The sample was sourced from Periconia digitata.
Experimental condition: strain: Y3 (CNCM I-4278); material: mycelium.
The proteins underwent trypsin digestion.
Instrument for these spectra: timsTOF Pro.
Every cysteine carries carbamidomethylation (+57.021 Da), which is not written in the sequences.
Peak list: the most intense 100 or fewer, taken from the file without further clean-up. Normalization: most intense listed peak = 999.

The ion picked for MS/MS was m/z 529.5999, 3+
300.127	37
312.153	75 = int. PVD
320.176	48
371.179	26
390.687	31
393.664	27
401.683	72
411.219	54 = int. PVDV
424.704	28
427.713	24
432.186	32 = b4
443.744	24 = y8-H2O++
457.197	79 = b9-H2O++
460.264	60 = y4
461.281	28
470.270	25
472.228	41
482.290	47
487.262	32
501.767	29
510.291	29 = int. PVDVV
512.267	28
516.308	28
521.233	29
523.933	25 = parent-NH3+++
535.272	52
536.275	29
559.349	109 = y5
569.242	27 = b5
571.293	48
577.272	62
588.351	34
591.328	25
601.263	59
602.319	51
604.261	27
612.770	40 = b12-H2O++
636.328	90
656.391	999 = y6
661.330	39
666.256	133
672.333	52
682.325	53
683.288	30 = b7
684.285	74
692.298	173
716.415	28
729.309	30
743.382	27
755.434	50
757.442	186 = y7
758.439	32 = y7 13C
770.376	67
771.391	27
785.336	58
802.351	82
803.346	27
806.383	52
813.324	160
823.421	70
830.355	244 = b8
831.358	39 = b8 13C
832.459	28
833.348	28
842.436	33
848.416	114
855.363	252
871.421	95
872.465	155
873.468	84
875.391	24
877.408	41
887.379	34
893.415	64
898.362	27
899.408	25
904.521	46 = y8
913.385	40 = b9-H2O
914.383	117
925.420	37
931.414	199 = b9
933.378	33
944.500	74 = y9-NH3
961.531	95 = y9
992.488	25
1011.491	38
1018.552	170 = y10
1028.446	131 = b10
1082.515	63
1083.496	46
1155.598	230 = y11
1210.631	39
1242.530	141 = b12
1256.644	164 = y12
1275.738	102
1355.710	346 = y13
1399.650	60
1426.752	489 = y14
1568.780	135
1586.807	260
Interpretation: CAVTHGGFTPVDVVK
Match probability: 99%
Mods: only the fixed ones | Calculated mass: 1585.7923 Da | Precursor mass error: -9.1 ppm | Intensity explained: 50% | Bonds covered: 12 of 14 | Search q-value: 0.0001 | Protein match: Mitochondrial phosphate carrier protein (PDIGIT_LOCUS9679, A0A9W4XT27) | Taxon: Periconia digitata